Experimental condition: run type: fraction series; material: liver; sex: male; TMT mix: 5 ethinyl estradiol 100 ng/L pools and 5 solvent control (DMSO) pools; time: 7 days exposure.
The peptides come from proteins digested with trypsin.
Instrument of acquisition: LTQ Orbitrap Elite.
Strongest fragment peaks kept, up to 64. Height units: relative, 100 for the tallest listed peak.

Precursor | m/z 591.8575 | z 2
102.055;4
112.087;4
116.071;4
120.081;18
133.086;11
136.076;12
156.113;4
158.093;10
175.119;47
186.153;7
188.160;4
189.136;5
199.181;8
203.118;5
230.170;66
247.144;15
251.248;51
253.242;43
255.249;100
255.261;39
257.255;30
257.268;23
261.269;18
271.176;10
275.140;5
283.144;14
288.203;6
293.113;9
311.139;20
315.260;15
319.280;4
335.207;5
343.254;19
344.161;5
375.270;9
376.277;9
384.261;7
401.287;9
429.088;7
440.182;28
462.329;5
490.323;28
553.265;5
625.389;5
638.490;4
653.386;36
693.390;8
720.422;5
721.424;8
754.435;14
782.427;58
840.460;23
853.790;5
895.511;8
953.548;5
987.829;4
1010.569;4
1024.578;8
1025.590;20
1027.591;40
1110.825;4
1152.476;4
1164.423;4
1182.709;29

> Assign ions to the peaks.
175.119 = y_1, 288.203 = y_2, 401.287 = y_3, 693.390 = y_5, 840.460 = y_6, 343.254 = b_1, 490.323 = b_2, 653.386 = b_3, 782.427 = b_4, 895.511 = b_5, 158.093 = y_1-NH3, 271.176 = y_2-NH3, 384.261 = y_3-NH3, 315.260 = a_1, 462.329 = a_2, 625.389 = a_3, 754.435 = a_4, 1182.709 = precursor, 440.182 = internal-FYE, 553.265 = internal-FYEL, 102.055 = immonium E, 112.087 = immonium R-NH3, 120.081 = immonium F, 136.076 = immonium Y, 230.170 = intact tag

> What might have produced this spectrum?
(+229.16)-IFYELIR
How sure: 99%
Other contenders: none found